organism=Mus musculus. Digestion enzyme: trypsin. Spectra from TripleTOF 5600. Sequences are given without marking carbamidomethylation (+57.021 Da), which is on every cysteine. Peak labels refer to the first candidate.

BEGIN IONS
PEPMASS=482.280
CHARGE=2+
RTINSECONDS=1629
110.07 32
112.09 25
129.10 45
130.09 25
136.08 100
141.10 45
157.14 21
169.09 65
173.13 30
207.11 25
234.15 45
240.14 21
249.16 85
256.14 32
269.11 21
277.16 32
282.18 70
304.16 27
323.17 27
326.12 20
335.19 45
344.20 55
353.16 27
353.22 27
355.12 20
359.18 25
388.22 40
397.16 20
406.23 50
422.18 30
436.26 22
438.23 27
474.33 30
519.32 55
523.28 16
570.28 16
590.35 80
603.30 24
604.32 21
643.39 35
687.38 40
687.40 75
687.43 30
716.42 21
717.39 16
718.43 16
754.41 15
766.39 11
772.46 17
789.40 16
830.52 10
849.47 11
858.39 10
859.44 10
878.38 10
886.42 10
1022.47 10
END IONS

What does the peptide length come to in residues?
9 amino acid residues.

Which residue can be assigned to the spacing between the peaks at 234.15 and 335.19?
The gap equals 101.04 and corresponds to threonine (T), which has a residue mass of 101.05.

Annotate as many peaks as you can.
y1-H2O 129.10
Y immonium 136.08
y2 234.15
a2 249.16
b2 277.16
int PAI 282.18
y3 335.19
y7^2+ 344.20
y4-H2O 388.22
y4 406.23
y5 519.32
y6 590.35
y7 687.40

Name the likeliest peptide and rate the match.
LYPAIATSK 99%

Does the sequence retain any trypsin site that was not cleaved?
Zero.

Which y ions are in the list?
y2, y3, y4, y5, y6 and y7.

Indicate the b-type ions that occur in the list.
b2.

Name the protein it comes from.
Alpha-1,3-mannosyl-glycoprotein 4-beta-N-acetylglucosaminyltransferase-like protein MGAT4D (Mgat4d, Q9D4R2), residues 118 to 126.